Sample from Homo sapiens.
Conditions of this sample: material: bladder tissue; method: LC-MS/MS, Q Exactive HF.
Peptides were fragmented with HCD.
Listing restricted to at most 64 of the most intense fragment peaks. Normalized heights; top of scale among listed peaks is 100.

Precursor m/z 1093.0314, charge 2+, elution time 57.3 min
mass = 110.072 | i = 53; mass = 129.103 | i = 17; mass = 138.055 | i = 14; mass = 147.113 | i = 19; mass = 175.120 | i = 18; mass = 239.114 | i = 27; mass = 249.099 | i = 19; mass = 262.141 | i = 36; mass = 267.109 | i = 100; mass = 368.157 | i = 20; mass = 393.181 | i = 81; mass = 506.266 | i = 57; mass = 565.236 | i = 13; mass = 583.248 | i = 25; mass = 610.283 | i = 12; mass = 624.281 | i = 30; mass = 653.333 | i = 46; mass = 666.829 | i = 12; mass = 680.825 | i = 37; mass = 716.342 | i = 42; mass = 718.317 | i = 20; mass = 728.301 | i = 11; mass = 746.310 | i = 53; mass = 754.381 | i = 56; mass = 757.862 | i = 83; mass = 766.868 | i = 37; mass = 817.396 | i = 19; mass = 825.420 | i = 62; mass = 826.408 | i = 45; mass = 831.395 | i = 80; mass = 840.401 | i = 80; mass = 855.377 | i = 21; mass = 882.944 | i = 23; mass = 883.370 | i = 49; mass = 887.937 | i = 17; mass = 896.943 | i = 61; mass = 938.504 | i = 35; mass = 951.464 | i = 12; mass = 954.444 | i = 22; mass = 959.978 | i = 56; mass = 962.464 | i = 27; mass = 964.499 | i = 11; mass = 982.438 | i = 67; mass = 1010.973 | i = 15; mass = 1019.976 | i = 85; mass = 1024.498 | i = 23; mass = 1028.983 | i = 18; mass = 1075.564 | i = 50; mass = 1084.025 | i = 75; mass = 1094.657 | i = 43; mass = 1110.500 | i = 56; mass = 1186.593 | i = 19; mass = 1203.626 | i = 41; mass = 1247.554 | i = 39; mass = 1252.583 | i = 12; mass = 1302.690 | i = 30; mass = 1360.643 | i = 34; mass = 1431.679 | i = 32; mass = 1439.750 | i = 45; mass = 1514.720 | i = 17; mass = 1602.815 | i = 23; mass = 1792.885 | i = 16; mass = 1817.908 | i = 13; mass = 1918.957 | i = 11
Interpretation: HETSQYHVQHLATFIMDK
Estimated confidence: near certain, 99%
Runners-up: none in contention
PTMs: none | Formula: C97H145N27O29S | Calculated mass: 2184.0422 Da | Backbone bonds with an ion: 16 of 17 | Protein: Epidermal growth factor receptor kinase substrate 8-like protein 2 (EPS8L2, Q9H6S3) | Position in protein: 47-64
Ions assigned:
- 147.113: y1 +K
- 262.141: y2 +D
- 393.181: y3 +M
- 506.266: y4 +I
- 653.333: y5 +F
- 754.381: y6 +T
- 825.420: y7 +A
- 938.504: y8 +L
- 1075.564: y9 +H
- 1203.626: y10 +Q
- 1302.690: y11 +V
- 1439.750: y12 +H
- 1602.815: y13 +Y
- 1817.908: y15 +SQ
- 1918.957: y16 +T
- 959.978: y16^2
- 1024.498: y17^2 +E
- 267.109: b2 +HE
- 368.157: b3 +T
- 583.248: b5 +SQ
- 746.310: b6 +Y
- 883.370: b7 +H
- 982.438: b8 +V
- 1110.500: b9 +Q
- 1247.554: b10 +H
- 624.281: b10^2
- 1360.643: b11 +L
- 680.825: b11^2
- 1431.679: b12 +A
- 716.342: b12^2
- 766.868: b13^2 +T
- 840.401: b14^2 +F
- 1792.885: b15 +I
- 896.943: b15^2
- 962.464: b16^2 +M
- 1019.976: b17^2 +D
- 129.103: y1-H2O
- 1186.593: y10-NH3
- 951.464: y16-NH3^2
- 249.099: b2-H2O
- 565.236: b5-H2O
- 728.301: b6-H2O
- 1514.720: b13-H2O
- 757.862: b13-H2O^2
- 831.395: b14-H2O^2
- 887.937: b15-H2O^2
- 1010.973: b17-H2O^2
- 239.114: a2
- 718.317: a6
- 855.377: a7
- 954.444: a8
- 1084.025: parent-H2O^2
- 110.072: immonium H